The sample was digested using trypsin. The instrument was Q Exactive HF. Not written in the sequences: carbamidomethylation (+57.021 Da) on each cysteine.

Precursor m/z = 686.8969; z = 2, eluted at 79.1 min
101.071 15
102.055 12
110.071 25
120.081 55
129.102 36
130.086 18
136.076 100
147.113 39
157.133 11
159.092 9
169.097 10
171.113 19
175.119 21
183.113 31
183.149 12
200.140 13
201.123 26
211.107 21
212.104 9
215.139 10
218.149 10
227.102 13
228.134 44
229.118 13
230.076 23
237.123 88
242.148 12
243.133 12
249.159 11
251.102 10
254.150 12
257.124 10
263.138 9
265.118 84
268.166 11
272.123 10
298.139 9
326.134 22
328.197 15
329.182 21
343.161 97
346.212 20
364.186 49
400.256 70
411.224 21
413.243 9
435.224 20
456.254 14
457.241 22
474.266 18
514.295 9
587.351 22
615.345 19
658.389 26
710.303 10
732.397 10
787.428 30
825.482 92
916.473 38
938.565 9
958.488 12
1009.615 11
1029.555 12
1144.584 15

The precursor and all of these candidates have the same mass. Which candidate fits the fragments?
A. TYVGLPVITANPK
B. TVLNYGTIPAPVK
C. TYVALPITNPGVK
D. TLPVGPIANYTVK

C: TYVALPITNPGVK. How many b and y ions does each candidate match? 4 for A, 2 for B, 10 for C and 2 for D.

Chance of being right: 0.99
Assigned peaks: y1-H2O at 129.102, y1-NH3 at 130.086, Imm-Y at 136.076, y1 at 147.113, a2 at 237.123, int(PGV) at 254.150, b2 at 265.118, int(ITN) at 329.182, b3 at 364.186, y4 at 400.256, y8++ at 413.243, b4 at 435.224, y5 at 514.295, y6 at 615.345, y8 at 825.482, y9 at 938.565
Likely also present: LNDLEEALQQAK (2+), giving y2 at 218.149, b2 at 228.134, b3 at 343.161, y4 at 474.266, y5 at 587.351, y6 at 658.389, y7 at 787.428, y8 at 916.473, y9 at 1029.555, y10 at 1144.584